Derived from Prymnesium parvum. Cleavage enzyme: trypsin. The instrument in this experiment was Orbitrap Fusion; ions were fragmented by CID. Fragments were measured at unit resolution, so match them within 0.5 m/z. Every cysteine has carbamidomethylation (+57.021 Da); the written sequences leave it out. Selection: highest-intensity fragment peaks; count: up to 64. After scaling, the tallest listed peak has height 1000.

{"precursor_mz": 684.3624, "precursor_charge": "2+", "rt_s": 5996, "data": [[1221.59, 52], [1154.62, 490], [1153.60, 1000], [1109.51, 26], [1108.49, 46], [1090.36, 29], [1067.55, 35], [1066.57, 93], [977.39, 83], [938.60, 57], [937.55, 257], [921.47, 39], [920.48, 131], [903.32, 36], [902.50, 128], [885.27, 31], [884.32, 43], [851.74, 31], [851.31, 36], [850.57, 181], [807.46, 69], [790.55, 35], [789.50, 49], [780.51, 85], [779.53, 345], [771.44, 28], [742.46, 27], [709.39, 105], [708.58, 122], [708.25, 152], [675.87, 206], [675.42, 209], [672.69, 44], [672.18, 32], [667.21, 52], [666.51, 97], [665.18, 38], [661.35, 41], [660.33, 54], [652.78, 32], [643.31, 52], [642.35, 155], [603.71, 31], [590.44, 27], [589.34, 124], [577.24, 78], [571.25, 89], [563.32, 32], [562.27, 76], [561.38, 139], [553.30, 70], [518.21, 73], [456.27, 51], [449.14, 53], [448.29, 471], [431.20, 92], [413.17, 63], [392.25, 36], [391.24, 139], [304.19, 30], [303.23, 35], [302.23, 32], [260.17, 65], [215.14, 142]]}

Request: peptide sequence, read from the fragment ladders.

The 2+ precursor ion, m/z 684.3624, has neutral mass 1366.710 Da.

In the y series, reading runs from the C-terminus and begins at water plus a proton (19.018):
y2 260.17: +241.15 = tentatively K/Q + L/I, order unknown
y3 391.24: +131.07 = M
y4 448.29: +57.05 = G
y5 561.38: +113.09 = L/I
y6 708.58: +147.20 = F
y7 779.53: +70.95 = A
y8 850.57: +71.04 = A
y9 937.55: +86.98 = S
y10 1066.57: +129.02 = E
y11 1153.60: +87.03 = S
MH+ minus the last y ion: 214.12 = tentatively D + V, or L/I + T, order unknown

The b series is read from the N-terminus and starts from a proton (1.007):
b2 215.14: +214.13 = tentatively D + V, or L/I + T, order unknown
b3 302.23: +87.09 = S
b4 431.20: +128.97 = E
b5 518.21: +87.01 = S
b6 589.34: +71.13 = A
b7 660.33: +70.99 = A
b8 807.46: +147.13 = F
b9 920.48: +113.02 = L/I
b10 977.39: +56.91 = G
b11 1108.49: +131.10 = M
b12 1221.59: +113.10 = L/I
From the final b ion to the full peptide (MH+, water subtracted): 128.12 = K/Q

These steps get as far as {214.13}SESAAFLGML(K/Q), leaving the gaps open. Read L as L or I.

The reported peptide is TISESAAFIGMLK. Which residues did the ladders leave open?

Gap 214.13 -> TI (214.132)
Its calculated mass is 1366.717 Da, and the precursor gives 1366.710.

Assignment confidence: 99%
Peak labels:
| m/z | ion |
|---|---|
| 260.17 | y2 +LK |
| 391.24 | y3 +M |
| 448.29 | y4 +G |
| 561.38 | y5 +I |
| 708.58 | y6 +F |
| 779.53 | y7 +A |
| 850.57 | y8 +A |
| 937.55 | y9 +S |
| 1066.57 | y10 +E |
| 1153.60 | y11 +S |
| 215.14 | b2 +TI |
| 302.23 | b3 +S |
| 431.20 | b4 +E |
| 518.21 | b5 +S |
| 589.34 | b6 +A |
| 660.33 | b7 +A |
| 807.46 | b8 +F |
| 920.48 | b9 +I |
| 977.39 | b10 +G |
| 1108.49 | b11 +M |
| 1221.59 | b12 +L |
| 413.17 | b4-18 |
| 571.25 | b6-18 |
| 642.35 | b7-18 |
| 789.50 | b8-18 |
| 902.50 | b9-18 |
| 675.42 | precursor-18^2+ |
| 392.25 | y3 isotope |
| 449.14 | y4 isotope |
| 590.44 | b6 isotope |
| 643.31 | b7-18 isotope |
| 780.51 | y7 isotope |
| 903.32 | b9-18 isotope |
| 921.47 | b9 isotope |
| 938.60 | y9 isotope |
| 1067.55 | y10 isotope |
| 1109.51 | b11 isotope |
| 1154.62 | y11 isotope |